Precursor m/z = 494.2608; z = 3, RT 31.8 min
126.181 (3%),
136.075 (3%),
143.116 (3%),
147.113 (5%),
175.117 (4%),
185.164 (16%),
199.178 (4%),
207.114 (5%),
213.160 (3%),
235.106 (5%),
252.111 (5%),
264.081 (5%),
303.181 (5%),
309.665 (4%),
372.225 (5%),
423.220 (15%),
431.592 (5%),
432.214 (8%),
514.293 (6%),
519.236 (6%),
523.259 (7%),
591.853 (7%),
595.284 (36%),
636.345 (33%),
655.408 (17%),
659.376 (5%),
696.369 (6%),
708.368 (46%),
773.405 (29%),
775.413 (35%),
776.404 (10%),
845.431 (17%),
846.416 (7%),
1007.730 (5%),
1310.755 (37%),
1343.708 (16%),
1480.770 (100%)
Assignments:
| m/z | ion |
|---|---|
| 136.075 | Y immonium |
| 175.117 | y1 |
| 252.111 | b2 |
| 303.181 | y3 |
| 309.665 | b6-H2O++ |
| 423.220 | y7++ |
| 432.214 | y4 |
| 523.259 | b5 |
| 595.284 | y5 |
| 636.345 | b6 |
| 708.368 | y6 |
| 773.405 | b7 |
| 845.431 | y7 |
| 1343.708 | y12 |
| 1480.770 | precursor |
Proposed sequence: HNASILHLYEGAR
Match confidence: firm, 99%
Modifications: none
Calculated monoisotopic mass: 1479.7583 Da
Error: +1.6 ppm
Intensity explained: 62%
Bonds covered: 9 of 12
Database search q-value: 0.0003
Protein match: N(Alpha)-acetyltransferase 15/16, isoform A (Naa15-16, Q9VWI2)
Position in protein: 765-777
Organism: Drosophila melanogaster
Neutral mass: 1479.761 Da
Residues whose order the peaks leave open: A3-I5, G11-A12

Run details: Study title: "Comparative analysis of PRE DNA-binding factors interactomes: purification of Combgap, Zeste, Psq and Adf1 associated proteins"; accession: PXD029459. The origin of the sample is Drosophila melanogaster. Sample conditions: strain: S2 cells; material: nuclear extract; extract: immunoprecipitation eluate. Digestion of the proteins employed trypsin. Mass spectrometer: Orbitrap Fusion Lumos.